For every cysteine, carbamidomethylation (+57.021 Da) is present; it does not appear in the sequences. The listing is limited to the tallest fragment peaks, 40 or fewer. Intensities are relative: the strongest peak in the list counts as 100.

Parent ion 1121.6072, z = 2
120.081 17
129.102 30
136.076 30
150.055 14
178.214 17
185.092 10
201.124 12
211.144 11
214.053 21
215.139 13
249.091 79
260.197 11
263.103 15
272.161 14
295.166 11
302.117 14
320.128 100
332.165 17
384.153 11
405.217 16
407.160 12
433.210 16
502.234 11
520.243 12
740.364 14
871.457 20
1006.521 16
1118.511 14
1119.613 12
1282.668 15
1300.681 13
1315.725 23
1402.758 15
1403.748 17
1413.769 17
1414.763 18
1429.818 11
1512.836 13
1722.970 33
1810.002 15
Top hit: no confident match

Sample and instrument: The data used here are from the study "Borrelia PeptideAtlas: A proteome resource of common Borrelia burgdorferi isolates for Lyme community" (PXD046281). The sample was prepared from Borreliella burgdorferi. Conditions of this sample: run type: fraction series; strain: B31-5A4; extract: total proteome, high pH reversed-phase fractionation; fraction: fraction 14.